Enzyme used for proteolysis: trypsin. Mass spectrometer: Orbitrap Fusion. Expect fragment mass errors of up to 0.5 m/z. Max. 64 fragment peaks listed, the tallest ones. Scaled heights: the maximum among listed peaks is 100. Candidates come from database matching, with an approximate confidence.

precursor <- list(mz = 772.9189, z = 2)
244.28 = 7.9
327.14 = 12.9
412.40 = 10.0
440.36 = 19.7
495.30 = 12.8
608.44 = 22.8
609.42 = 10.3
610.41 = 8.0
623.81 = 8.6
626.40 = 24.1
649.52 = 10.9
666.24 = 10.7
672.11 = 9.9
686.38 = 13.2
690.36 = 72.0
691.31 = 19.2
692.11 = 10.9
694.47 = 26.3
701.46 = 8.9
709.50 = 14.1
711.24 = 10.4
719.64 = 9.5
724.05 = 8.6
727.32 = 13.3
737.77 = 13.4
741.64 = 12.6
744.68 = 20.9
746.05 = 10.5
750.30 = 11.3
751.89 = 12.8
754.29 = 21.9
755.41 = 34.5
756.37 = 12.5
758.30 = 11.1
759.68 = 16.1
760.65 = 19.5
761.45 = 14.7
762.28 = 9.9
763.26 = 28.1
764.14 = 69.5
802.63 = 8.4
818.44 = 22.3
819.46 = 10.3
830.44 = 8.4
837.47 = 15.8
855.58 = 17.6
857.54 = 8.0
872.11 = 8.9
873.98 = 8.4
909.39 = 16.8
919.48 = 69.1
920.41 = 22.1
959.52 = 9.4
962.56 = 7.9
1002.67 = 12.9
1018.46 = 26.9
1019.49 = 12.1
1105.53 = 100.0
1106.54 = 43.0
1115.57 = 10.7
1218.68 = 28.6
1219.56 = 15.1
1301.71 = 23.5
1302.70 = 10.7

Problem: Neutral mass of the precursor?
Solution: 1543.823 Da, the result of (m/z minus 1.00728) times 2.

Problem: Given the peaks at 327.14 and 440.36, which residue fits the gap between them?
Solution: The interval measures 113.22 and matches leucine or isoleucine (L/I), residue mass 113.08.

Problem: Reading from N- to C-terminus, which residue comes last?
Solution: Lysine, i.e. K.

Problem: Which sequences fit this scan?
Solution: VNLISVTQPYGEPK (prob. 99%)

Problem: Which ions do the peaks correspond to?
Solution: 244.28 -> y2; 327.14 -> b3; 412.40 -> a4; 440.36 -> b4; 608.44 -> b6-H2O; 626.40 -> b6; 690.36 -> y6; 691.31 -> y6 M+1; 709.50 -> b7-H2O; 727.32 -> b7; 764.14 -> precursor-H2O²⁺; 818.44 -> y7; 819.46 -> y7 M+1; 837.47 -> b8-H2O; 855.58 -> b8; 919.48 -> y8; 920.41 -> y8 M+1; 1018.46 -> y9; 1019.49 -> y9 M+1; 1105.53 -> y10; 1106.54 -> y10 M+1; 1115.57 -> b10; 1218.68 -> y11; 1219.56 -> y11 M+1; 1301.71 -> b12; 1302.70 -> b12 M+1

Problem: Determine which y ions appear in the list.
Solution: y2, y6, y7, y8, y9, y10 and y11.

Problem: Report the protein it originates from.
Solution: Small ribosomal subunit protein uS3c (rps3, A0A097A0A6), residues 112 to 125 (not unique: other genes encoding it, 8).

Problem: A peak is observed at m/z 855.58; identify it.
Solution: The ion b8 gives the peak at m/z 855.58; it corresponds to the first 8 residues (VNLISVTQ), charge 1+.